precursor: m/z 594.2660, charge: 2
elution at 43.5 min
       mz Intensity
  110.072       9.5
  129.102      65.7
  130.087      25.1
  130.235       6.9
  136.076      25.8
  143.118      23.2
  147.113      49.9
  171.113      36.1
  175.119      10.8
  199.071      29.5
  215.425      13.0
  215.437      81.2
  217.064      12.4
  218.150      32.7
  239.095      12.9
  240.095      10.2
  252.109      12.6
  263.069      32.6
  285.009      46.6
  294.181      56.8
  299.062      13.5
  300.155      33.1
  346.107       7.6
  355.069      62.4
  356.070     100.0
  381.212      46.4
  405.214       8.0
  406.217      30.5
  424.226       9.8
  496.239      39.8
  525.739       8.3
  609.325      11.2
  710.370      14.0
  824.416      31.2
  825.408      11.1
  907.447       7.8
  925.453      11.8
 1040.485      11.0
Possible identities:
1) M(ox)DTNTIDYAK - confident, 99%
Monoisotopic mass: 1186.5176 Da | Share of listed intensity explained: 42% | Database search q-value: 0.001
Annotated peaks:
  129.10 y1-H2O
  147.11 y1
  381.21 y3
  496.24 y4
  218.15 y2
  263.07 b2
  824.42 y7
  199.07 b2-CH4SO
  136.08 immonium Y
  130.09 y1-NH3
  710.37 y6
  925.45 y8
  609.33 y5
  1040.49 y9
  907.45 y8-H2O
  346.11 b3-H2O

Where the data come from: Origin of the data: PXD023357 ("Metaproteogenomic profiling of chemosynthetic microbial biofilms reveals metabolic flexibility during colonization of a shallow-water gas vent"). Conditions of this sample: organism: microbial mat metagenome (Epsilon- and Gammaproteobacteria); material: filamentous microbial biofilm; setting: shallow-water marine gas vent, about 3 m depth; extract: total protein, Laemmli buffer and urea, in-gel trypsin digest; method: label-free nanoLC-MS/MS, C18, Q Exactive HF, data-dependent acquisition. The peptides come from proteins digested with trypsin.